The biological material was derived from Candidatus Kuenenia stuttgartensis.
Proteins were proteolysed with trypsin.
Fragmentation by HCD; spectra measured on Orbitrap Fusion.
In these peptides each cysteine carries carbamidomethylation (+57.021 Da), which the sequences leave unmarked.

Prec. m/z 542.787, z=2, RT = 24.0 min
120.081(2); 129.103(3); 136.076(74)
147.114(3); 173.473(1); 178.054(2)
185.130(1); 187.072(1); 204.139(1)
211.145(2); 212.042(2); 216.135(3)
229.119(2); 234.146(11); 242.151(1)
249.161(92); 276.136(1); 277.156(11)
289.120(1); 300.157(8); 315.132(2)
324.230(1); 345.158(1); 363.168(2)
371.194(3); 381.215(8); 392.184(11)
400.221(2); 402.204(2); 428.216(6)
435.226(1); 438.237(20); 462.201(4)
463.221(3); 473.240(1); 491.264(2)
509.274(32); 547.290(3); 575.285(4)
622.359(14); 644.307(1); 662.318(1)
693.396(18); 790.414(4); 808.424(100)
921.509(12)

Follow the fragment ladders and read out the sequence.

Precursor: m/z 542.787; charge: 2+; neutral mass: 1083.559 Da.

y series, reading in from the C-terminus, initial value water plus a proton (19.018):
y1 147.114: +128.096 = K
y2 234.146: +87.032 = S
y3 381.215: +147.069 = F
y4 438.237: +57.022 = G
y5 509.274: +71.037 = A
y6 622.359: +113.085 = L/I
y7 693.396: +71.037 = A
y8 808.424: +115.028 = D
y9 921.509: +113.085 = L/I
How far from the last y ion to MH+? 163.06 = Y

The b ladder begins at 1.007 (a proton) and is read from the N-terminus:
b2 277.156: +276.149 = a gap, perhaps L/I + Y
b3 392.184: +115.028 = D
b4 463.221: +71.037 = A

The match is YIDAIAGFSK (calculated mass 1083.560 Da). Telling L from I takes more than these masses.

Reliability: 99%
Ion assignments: 147.114 [y1], 234.146 [y2], 381.215 [y3], 438.237 [y4], 509.274 [y5], 622.359 [y6], 693.396 [y7], 808.424 [y8], 921.509 [y9], 277.156 [b2], 392.184 [b3], 463.221 [b4], 129.103 [y1-H2O], 216.135 [y2-H2O], 491.264 [y5-H2O], 790.414 [y8-H2O], 249.161 [a2], 435.226 [a4], 185.130 [int AI], 187.072 [int DA], 229.119 [int ID], 242.151 [int IAG], 276.136 [int AGF], 300.157 [int IDA], 363.168 [int AGFS], 371.194 [int DAIA], 120.081 [immonium F], 136.076 [immonium Y]